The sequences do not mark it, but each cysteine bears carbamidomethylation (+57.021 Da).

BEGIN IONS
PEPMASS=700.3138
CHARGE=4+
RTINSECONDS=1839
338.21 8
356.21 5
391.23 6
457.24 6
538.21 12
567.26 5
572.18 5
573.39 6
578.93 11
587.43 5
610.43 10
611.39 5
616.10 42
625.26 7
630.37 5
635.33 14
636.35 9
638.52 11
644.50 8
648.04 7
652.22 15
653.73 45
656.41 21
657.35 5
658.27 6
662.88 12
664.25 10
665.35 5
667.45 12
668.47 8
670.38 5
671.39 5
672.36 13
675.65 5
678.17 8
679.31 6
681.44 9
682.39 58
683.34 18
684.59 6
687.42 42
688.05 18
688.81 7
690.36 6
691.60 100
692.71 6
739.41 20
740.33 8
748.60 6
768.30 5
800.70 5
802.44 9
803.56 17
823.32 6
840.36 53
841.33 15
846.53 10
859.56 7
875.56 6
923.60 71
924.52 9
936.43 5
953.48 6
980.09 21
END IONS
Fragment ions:
y3: 391.23
y4: 538.21
y5: 652.22
y6: 739.41
y7: 840.36
y8: 953.48
y11^2+: 662.88
b7: 768.30
b12^2+: 681.44
b14^2+: 802.44
b15^2+: 859.56
b16^2+: 923.60
b16^3+: 616.10
b17^2+: 980.09
b17^3+: 653.73
b18^3+: 687.42
b21^3+: 803.56
y7-NH3: 823.32
y8-NH3: 936.43
b6-H2O or y5-NH3: 635.33
b22^3+ or y22-H2O^3+: 846.53
y6 isotope: 740.33
y7 isotope: 841.33
Best match: DQHSQGDVENNHIENQLTSNFESR
Confidence: 0.99
Modified residues: none
Elemental formula: C113H172N38O46
Calculated monoisotopic mass: 2797.2288 Da
Error: -1.0 ppm
Cleavages seen: 11 of 23
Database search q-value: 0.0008

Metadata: Experimental condition: run type: standard; material: synthetic tryptic peptide pool. Spectra were acquired by CID fragmentation; the instrument was Orbitrap Fusion ETD. Fragments were measured at unit resolution, so match them within 0.5 m/z. Sample: chemically synthesised peptides.